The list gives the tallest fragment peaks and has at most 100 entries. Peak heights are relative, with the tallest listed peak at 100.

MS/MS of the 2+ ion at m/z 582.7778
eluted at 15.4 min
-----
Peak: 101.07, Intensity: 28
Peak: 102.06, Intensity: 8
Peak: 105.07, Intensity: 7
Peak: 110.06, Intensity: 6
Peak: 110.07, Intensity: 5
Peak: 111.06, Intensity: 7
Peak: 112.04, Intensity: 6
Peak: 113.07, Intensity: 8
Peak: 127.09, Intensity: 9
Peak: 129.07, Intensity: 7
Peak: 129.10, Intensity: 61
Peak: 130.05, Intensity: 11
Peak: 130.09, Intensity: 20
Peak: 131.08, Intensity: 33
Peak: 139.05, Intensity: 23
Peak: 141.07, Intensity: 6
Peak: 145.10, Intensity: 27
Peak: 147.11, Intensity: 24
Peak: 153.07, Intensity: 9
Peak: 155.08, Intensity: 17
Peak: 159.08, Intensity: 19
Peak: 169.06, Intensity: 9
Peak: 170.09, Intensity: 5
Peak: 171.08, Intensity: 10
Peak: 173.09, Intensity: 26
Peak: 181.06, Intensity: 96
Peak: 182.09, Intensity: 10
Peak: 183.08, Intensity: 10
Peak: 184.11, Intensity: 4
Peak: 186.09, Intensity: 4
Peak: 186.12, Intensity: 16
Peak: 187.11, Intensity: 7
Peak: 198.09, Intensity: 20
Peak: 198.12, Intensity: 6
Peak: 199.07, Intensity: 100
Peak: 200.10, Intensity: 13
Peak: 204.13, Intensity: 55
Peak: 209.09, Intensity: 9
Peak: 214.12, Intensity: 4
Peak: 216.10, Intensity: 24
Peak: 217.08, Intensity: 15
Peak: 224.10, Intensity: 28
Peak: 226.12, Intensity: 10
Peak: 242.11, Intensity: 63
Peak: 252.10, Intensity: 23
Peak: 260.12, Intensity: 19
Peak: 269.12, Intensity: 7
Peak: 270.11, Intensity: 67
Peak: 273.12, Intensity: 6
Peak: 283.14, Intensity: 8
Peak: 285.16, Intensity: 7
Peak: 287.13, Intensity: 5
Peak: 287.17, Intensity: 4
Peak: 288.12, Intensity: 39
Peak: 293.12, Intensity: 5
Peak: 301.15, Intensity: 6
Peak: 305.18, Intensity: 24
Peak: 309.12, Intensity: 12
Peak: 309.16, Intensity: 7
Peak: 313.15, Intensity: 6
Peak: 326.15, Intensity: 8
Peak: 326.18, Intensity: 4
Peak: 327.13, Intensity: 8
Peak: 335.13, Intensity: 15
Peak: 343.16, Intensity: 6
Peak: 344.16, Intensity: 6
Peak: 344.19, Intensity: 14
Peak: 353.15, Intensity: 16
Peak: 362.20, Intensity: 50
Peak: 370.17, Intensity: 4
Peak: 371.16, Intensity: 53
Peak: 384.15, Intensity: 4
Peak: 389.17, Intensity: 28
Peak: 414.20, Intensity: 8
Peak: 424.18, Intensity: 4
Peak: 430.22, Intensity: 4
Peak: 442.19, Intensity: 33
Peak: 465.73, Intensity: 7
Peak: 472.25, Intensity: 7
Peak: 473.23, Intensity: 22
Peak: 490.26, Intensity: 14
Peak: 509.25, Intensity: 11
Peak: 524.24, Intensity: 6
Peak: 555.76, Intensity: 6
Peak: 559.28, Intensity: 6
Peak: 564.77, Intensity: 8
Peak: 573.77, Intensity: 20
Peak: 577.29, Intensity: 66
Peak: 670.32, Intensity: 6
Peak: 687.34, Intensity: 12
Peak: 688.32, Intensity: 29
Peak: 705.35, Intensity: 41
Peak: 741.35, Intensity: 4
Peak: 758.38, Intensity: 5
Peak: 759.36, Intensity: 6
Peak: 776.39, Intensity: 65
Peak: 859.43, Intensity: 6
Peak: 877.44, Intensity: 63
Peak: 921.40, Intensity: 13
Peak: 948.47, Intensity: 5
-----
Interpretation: [Acetyl]-SSATAQSQGTGK
Confidence: near certain, 99%
Modified residues: acetylation on the N-terminus
Molecular formula: C45H77N15O21
Monoisotopic mass: 1163.5418 Da
Precursor mass error: -0.7 ppm
Matched intensity: 71%
Backbone bonds with an ion: 11 of 11
From protein: ADP/ATP translocase (Bm5459, A0A0I9N461)
Location: 2-13
Species: Brugia malayi
Order taken from the database: none
Peaks accounted for:
- 199.07: b2-H2O+
- 270.11: b3-H2O+
- 577.29: y6+
- 776.39: y8+
- 877.44: y9+
- 129.10: y1-H2O+
- 204.13: y2+
- 371.16: b4-H2O+
- 362.20: y4+
- 705.35: y7+
- 288.12: b3+
- 442.19: b5-H2O+
- 131.08: int. SA-CO
- 688.32: y7-NH3+
- 389.17: b4+
- 101.07: imm(Q)
- 145.10: int. AT-CO
- 173.09: int. AT
- 147.11: y1+
- 216.10: int. QS
- 305.18: y3+
- 473.23: y5-NH3+
- 130.09: y1-NH3+
- 573.77: p-H2O++
- 198.09: int. QS-H2O
- 159.08: int. SA
- 260.12: a3+
- 155.08: int. AT-H2O
- 186.12: y2-H2O+
- 217.08: b2+
- 344.19: y4-H2O+
- 490.26: y5+
- 200.10: int. AQ
- 687.34: y7-H2O+
- 509.25: y11-H2O++
- 130.05: b1+
- 326.15: int. QSQ-H2O
- 283.14: int. TAQ-H2O
- 102.06: a1+
- 465.73: y10-H2O++
- 269.12: int. AQS-H2O
- 187.11: y2-NH3+
- 472.25: y5-H2O+
- 559.28: y6-H2O+
- 759.36: y8-NH3+
- 141.07: int. SA-H2O
- 273.12: int. SQG
- 301.15: int. TAQ
- 344.16: int. QSQ
- 859.43: y9-H2O+
- 948.47: y10+
- 758.38: y8-H2O+
- 287.13: int. AQS
- 430.22: y9-H2O++
- 287.17: y3-H2O+
- 186.09: int. QG

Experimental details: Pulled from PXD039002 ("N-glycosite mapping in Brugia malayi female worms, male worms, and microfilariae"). The sample derives from Brugia malayi. Protease for the digest: trypsin. The measurements used Q Exactive as the mass spectrometer and HCD for fragmentation.